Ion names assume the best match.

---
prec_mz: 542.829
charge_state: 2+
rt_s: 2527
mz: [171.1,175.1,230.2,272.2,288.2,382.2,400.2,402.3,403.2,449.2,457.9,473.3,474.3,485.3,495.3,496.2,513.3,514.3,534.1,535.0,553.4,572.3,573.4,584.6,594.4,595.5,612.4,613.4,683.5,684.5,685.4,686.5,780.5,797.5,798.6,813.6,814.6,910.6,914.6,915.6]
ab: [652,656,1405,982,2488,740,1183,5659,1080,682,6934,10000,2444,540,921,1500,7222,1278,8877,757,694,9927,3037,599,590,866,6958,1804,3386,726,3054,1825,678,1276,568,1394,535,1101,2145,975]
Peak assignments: y1 +R (175.1), y2 +L (288.2), y3 +N (402.3), y4 +A (473.3), y5 +V (572.3), y6 +L (685.4), y7 +Q (813.6), y8 +T (914.6), y8++ (457.9), b2 +AV (171.1), b3 +T (272.2), b4 +Q (400.2), b5 +L (513.3), b6 +V (612.4), b7 +A (683.5), b8 +N (797.5), b9 +L (910.6), b4-H2O (382.2), b5-H2O (495.3), b5-NH3 (496.2), b6-H2O (594.4), b6-NH3 (595.5), b8-NH3 (780.5), a5 (485.3), prec-H2O++ (534.1), y3 13C (403.2), y4 13C (474.3), b5 13C (514.3), y5 13C (573.4), b6 13C (613.4), b7 13C (684.5), b8 13C (798.6), y7 13C (814.6), y8 13C (915.6)
Potential peptides:
1) AVTQLVANLR (high, 99%)
Mods: none; Chemical formula: C47H85N15O14; Matched intensity: 94%; Bond coverage: 8 of 9; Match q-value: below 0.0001

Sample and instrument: Sampled organism(s): Cutibacterium granulosum DSM 20700. The proteins had been digested by trypsin. Acquisition details: instrument Orbitrap Fusion Lumos, fragmentation CID. Fragments were measured at unit resolution, so match them within 0.5 m/z.